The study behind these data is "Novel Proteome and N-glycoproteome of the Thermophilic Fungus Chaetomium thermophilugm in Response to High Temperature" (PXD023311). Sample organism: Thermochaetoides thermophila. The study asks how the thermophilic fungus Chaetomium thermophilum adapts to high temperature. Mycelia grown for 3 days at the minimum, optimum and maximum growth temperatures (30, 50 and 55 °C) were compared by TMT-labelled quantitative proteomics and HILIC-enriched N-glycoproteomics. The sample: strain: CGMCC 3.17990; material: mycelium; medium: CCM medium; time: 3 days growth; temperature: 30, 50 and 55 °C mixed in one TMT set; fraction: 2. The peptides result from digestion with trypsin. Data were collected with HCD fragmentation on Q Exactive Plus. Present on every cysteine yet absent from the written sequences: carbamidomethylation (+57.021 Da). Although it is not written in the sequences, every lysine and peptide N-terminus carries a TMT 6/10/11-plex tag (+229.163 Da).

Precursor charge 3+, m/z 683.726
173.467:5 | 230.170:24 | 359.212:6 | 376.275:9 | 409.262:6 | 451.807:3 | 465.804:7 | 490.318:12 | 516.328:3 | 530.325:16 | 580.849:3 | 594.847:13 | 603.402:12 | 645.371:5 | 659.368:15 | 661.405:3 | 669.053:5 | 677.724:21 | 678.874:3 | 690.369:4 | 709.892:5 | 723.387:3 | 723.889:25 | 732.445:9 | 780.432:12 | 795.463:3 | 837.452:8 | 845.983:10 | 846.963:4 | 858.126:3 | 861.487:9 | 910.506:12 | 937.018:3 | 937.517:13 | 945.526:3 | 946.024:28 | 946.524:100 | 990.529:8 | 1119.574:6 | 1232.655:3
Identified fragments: whole tag at 230.170 | b1 at 359.212 | y1 at 376.275 | b3^2 at 409.262 | b4^2 at 465.804 | y2 at 490.318 | b5^2 at 530.325 | b6^2 at 594.847 | y3 at 603.402 | b7^2 at 659.368 | precursor-18^3 at 677.724 | b8^2 at 723.889 | y4 at 732.445 | b9^2 at 780.432 | y9^2 at 795.463 | b10^2 at 837.452 | y10^2 at 845.983 | y5 at 861.487 | y6 at 990.529 | y7 at 1119.574 | y8 at 1232.655
Suggested sequence: ETKIEEEELNK (very high)
PTMs: only the fixed ones | Chemical formula: C81[13C]12H156N17[15N]3O30 | Explained intensity: 53% | Backbone bonds with an ion: 10 of 10 | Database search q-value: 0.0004 | Species: Chaetomium thermophilum